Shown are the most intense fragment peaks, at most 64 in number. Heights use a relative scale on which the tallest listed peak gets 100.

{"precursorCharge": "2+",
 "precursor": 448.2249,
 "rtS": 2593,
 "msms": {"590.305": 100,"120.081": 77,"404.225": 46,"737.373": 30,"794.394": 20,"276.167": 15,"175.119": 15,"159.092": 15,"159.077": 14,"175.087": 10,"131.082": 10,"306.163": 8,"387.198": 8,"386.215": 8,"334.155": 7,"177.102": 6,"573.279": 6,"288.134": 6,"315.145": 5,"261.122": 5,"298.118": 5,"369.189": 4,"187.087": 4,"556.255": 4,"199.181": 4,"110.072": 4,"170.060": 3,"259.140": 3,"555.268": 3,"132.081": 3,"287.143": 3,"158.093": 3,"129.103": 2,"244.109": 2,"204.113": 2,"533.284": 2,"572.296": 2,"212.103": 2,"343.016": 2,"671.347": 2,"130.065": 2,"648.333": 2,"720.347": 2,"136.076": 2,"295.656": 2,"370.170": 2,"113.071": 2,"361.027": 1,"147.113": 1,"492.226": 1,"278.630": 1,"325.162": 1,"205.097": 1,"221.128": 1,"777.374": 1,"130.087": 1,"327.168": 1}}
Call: TGFWQTR
Confidence: 99%
Mods: none; Chemical formula: C41H58N12O11; Calculated monoisotopic mass: 894.4348 Da; Precursor error: +0.5 ppm; Protein match: Arylsulfatase G (ARSG, Q96EG1); Location: 320-326; Order not shown by the fragments: none
Marked peaks: 175.119 is y1+, 276.167 is y2+, 404.225 is y3+, 590.305 is y4+, 295.656 is y4++, 737.373 is y5+, 369.189 is y5++, 794.394 is y6+, 159.077 is b2+, 492.226 is b4+, 158.093 is y1-NH3+, 259.140 is y2-NH3+, 386.215 is y3-H2O+, 387.198 is y3-NH3+, 572.296 is y4-H2O+, 573.279 is y4-NH3+, 287.143 is y4-NH3++, 720.347 is y5-NH3+, 777.374 is y6-NH3+, 288.134 is b3-H2O+, 131.082 is a2+, 177.102 is int(GF-CO), 205.097 is int(GF), 315.145 is int(WQ), 334.155 is int(FW), 120.081 is imm(F), 159.092 is imm(W)

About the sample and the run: The sample was prepared from Homo sapiens. Which fragmentation method? HCD.